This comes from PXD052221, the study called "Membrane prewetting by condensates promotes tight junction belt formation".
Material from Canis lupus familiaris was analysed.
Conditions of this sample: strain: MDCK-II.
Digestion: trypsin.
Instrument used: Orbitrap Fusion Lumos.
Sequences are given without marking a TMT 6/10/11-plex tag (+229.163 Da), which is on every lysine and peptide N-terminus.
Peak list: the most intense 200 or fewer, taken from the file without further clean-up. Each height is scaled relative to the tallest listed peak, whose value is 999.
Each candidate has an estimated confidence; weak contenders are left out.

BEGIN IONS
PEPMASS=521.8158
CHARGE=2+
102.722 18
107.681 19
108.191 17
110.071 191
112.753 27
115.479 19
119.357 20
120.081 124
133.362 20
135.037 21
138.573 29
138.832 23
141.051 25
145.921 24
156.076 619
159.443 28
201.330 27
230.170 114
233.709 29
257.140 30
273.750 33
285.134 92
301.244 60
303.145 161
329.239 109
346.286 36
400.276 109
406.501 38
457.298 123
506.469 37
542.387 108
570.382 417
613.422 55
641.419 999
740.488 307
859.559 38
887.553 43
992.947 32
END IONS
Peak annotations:
* 110.07 = imm H
* 120.08 = imm F
* 156.08 = y1
* 230.17 = cleaved tag
* 285.13 = y2-H2O
* 301.24 = a1
* 303.15 = y2
* 329.24 = b1
* 400.28 = b2
* 457.30 = b3
* 542.39 = a4
* 570.38 = b4
* 613.42 = a5
* 641.42 = b5
* 740.49 = b6
* 859.56 = a7
* 887.55 = b7
Best hit: VAGLAVFH, probability 0.99
PTMs: only the fixed ones; Elemental formula: C47[13C]4H80N11[15N]O11; Calculated mass: 1041.6174 Da; Error: -0.3 ppm; Intensity explained: 87%; Bond coverage: 7 of 7; Observed mass: 1041.617 Da